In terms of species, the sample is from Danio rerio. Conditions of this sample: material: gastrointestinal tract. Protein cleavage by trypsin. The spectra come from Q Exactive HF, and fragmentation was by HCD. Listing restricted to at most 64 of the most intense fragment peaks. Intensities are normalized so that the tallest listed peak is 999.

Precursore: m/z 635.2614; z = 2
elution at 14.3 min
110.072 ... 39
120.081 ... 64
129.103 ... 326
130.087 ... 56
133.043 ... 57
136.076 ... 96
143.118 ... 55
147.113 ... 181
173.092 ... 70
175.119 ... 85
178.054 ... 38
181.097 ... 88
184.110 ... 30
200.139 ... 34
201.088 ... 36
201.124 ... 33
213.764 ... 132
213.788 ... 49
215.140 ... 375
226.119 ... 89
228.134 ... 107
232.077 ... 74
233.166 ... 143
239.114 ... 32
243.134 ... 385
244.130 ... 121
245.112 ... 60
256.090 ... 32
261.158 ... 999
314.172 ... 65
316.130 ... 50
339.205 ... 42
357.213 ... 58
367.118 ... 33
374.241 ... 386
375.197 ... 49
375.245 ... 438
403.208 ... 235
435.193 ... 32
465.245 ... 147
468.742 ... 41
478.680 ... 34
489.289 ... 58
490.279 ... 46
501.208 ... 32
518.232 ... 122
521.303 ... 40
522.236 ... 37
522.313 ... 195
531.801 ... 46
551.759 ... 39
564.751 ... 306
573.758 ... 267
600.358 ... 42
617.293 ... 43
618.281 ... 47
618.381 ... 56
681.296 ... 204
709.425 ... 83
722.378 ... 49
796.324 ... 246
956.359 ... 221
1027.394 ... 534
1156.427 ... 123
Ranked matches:
1. IEAC(cam)DYDGGNR (confidence 0.99)
Monoisotopic mass: 1268.5092 Da; Explained intensity: 34%; Bonds covered: 8 of 10; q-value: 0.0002; Protein: Low-density lipoprotein receptor-related protein 2 (lrp2b, A0A8M9Q8X3); Neutral mass: 1268.508 Da
Ions assigned: C(cam) immonium = 133.043, Y immonium = 136.076, y1 = 175.119, a2 = 215.140, b2 = 243.134, b3 = 314.172, y4 = 403.208, y8++ = 478.680, y5-NH3 = 501.208, y5 = 518.232, y6 = 681.296, y7 = 796.324, y8 = 956.359, y9 = 1027.394, y10 = 1156.427